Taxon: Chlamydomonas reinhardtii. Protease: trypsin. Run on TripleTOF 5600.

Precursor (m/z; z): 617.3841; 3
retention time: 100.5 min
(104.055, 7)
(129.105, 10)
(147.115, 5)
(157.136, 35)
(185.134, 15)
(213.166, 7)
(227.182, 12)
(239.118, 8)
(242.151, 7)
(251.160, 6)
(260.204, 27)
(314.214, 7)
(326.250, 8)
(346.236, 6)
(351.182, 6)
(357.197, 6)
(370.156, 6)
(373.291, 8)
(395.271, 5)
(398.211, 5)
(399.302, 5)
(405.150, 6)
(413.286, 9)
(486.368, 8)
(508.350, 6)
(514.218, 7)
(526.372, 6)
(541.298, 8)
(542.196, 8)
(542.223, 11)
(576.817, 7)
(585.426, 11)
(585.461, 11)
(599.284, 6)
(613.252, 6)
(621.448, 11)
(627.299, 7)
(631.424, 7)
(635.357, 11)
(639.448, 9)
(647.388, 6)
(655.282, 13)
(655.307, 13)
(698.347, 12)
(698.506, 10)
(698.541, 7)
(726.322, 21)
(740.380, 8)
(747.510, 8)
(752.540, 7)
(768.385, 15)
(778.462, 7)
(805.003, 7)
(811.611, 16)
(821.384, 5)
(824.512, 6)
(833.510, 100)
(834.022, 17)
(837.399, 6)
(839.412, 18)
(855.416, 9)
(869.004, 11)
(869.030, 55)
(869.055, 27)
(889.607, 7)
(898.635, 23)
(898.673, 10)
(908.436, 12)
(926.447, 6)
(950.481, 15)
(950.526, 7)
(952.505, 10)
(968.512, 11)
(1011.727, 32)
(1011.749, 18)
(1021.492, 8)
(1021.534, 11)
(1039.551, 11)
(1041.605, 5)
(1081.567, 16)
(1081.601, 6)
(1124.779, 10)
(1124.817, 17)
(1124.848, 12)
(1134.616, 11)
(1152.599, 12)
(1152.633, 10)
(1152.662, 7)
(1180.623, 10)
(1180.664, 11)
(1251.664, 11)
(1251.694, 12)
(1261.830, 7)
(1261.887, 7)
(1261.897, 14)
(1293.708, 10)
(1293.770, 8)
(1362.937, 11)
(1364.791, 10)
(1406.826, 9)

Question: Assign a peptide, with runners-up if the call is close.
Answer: LAGDMTHLLSIIVLLLK (prob. 99%)

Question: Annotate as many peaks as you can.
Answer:
104.055,Imm-M
129.105,y1-H2O+
147.115,y1+
157.136,a2+
242.151,b3+
370.156,int MTH
373.291,y3+
405.150,int GDMT
486.368,y4+
576.817,b11++
585.426,y5+
631.424,y11++
698.506,y6+
726.322,b7+
805.003,y14++
811.611,y7+
821.384,b8-H2O+
824.512,y15-H2O++
833.510,y15++
839.412,b8+
869.030,y16++
898.635,y8+
952.505,b9+
1011.727,y9+
1021.534,b10-H2O+
1039.551,b10+
1124.817,y10+
1134.616,b11-H2O+
1152.599,b11+
1261.887,y11+
1362.937,y12+
1364.791,b13+